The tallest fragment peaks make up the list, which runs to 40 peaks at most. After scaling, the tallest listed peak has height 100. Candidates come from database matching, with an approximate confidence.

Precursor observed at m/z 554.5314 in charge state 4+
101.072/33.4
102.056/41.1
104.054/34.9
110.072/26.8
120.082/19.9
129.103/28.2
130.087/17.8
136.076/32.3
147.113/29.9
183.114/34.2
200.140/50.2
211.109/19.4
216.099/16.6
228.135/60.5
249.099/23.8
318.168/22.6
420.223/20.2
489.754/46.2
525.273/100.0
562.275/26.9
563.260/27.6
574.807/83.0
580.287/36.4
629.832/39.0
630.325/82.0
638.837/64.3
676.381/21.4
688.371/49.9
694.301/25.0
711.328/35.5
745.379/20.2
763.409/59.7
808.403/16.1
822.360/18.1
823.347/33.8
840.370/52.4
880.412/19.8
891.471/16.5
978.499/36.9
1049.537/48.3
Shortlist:
1) QHLSNMEVQVASQSSQRTGK (near certain)
Calculated monoisotopic mass: 2214.0811 Da
Share of listed intensity explained: 86%
Bonds covered: 11 of 19
Protein: Nucleoprotein TPR (TPR, P12270)
Protein positions: 906-925
Order not shown by the fragments: Q1-N5, S15-G19
Peaks accounted for: 147.113 is y1, 676.381 is y6, 763.409 is y7, 891.471 is y8, 978.499 is y9, 489.754 is y9(2+), 1049.537 is y10, 525.273 is y10(2+), 574.807 is y11(2+), 638.837 is y12(2+), 688.371 is y13(2+), 580.287 is b5, 711.328 is b6, 840.370 is b7, 129.103 is y1-18, 130.087 is y1-17, 629.832 is y12-18(2+), 630.325 is y12-17(2+), 249.099 is b2-17, 562.275 is b5-18, 563.260 is b5-17, 694.301 is b6-17, 822.360 is b7-18, 823.347 is b7-17, 101.072 is a1, 200.140 is int(VQ-28), 216.099 is int(SQ), 228.135 is int(VQ), 102.056 is Imm-E, 104.054 is Imm-M, 110.072 is Imm-H

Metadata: Organism: Homo sapiens. Enzyme: trypsin. The method of fragmentation was HCD.